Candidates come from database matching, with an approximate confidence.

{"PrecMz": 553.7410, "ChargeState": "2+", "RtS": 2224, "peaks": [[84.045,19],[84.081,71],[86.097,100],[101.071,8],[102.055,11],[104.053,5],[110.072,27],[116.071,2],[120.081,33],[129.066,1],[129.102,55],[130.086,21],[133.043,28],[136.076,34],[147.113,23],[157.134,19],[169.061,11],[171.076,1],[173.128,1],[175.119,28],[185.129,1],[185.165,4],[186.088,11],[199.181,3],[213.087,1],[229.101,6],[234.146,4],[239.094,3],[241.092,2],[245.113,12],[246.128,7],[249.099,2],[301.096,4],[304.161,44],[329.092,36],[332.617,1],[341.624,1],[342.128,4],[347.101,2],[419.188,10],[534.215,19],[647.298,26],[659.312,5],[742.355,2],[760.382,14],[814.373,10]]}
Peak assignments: y1 +R 175.119, y2 +E 304.161, y3 +D 419.188, y4 +D 534.215, y5 +L 647.298, y6 +L 760.382, b3 +EGC[Carbamidomethyl] 347.101, b2-H2O 169.061, b3-H2O 329.092, a1 102.055, imm. E-H2O 84.045, imm. L/I 86.097, imm. C(cam) 133.043
Likeliest peptide: EGC[Carbamidomethyl]LLDDER
Probability correct: 99%
Modified residues: carbamidomethylation on C3
Elemental formula: C43H71N13O19S
Precursor error: -3.2 ppm
Cleavages seen: 6 of 8
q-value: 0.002
Neutral mass: 1105.467 Da

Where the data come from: Species sampled: Arabidopsis thaliana. Liquid-grown seedling roots treated with NAA; DTSSP crosslinking, microsome solubilisation in CHAPS, anti-GFP magnetic bead co-IP; short SDS-PAGE, in-gel trypsin digestion; C18 nanoLC 60 min gradient, Q Exactive HF, top-12 HCD. Recorded for this sample: strain: Col-0; material: roots; treatment: naphthyl acetic acid; dose: 5 µM; time: 3 days after treatment (17 days growth); medium: 0.3x Murashige and Skoog, 1% sucrose, liquid; extract: anti-GFP co-immunoprecipitation of crosslinked microsomes. The protein sample was treated with trypsin for digestion.